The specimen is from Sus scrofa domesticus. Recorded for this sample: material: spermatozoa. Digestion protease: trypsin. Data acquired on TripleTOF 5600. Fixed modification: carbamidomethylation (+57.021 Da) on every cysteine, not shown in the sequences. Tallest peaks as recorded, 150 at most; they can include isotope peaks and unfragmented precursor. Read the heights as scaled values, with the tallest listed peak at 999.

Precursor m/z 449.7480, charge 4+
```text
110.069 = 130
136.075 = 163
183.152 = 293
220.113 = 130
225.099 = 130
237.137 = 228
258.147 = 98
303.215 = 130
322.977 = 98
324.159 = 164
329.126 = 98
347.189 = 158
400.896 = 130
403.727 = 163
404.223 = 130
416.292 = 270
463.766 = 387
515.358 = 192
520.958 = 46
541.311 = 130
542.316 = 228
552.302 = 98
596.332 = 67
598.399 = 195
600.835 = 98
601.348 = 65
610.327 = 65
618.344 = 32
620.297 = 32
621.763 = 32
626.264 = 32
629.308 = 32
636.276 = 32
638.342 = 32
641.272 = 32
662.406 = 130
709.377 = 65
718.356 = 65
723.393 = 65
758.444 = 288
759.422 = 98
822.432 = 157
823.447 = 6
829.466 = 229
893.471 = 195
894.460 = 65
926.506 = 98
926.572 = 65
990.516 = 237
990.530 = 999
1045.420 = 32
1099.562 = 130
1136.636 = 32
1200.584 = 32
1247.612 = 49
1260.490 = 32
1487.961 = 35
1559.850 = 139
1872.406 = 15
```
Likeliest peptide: VHSSGKPIPACM[Oxidation]VLKR
Estimated confidence: very high
Next best: none in contention
Molecular formula: C77H134N24O21S2
Calculated mass: 1794.9597 Da
Error: +1.8 ppm
Explained intensity: 32%
Backbone bonds with an ion: 10 of 15
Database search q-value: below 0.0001
Protein match: A-kinase anchoring protein 4 (AKAP4, A0A286ZWH7)
Protein positions: 360-375
Protein's organism: Sus scrofa
Measured neutral mass: 1794.963 Da
Order taken from the database: V1-H2, S3-K6, K15-R16
Annotation: 416.292 -> y3 | 990.516 -> y8 | 237.137 -> b2 | 893.471 -> y7 | 515.358 -> y4 | 403.727 -> b8 2+ | 347.189 -> b7 2+ | 822.432 -> y6 | 1559.850 -> y14 | 110.069 -> Imm-H | 303.215 -> y2 | 400.896 -> y10 3+ | 662.406 -> y5 | 552.302 -> y9 2+ | 600.835 -> y10 2+